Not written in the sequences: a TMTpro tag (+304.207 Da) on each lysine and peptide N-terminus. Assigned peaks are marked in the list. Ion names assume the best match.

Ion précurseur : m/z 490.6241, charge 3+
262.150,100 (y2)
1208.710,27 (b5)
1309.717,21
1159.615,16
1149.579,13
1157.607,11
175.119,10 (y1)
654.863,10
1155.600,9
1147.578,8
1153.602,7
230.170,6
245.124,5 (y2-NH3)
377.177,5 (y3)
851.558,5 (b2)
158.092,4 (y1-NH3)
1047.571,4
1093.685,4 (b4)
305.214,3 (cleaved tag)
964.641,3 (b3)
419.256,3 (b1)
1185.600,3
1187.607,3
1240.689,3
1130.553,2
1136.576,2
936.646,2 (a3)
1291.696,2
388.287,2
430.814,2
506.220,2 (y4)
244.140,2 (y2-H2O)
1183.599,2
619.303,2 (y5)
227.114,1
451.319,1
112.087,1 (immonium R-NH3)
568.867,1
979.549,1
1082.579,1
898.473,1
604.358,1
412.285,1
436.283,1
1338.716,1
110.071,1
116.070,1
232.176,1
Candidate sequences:
1. NKLEDSR - very strong
PTMs: only the fixed ones
Molecular formula: C50[13C]14H110N14[15N]4O20
Explained intensity: 56%
Bonds covered: 6 of 6
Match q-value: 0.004
Protein's organism: Mus musculus
Precursor neutral mass: 1468.850 Da
Peptide ends: one end was not made by the enzyme

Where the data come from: The sample is from Mus musculus. Sample details: strain: C57BL/6J; genotype: wild type; mixed in run: ages 6, 15, 24 and 30 months. The digesting enzyme was trypsin. Tandem mass spectra were obtained on Orbitrap Fusion Lumos.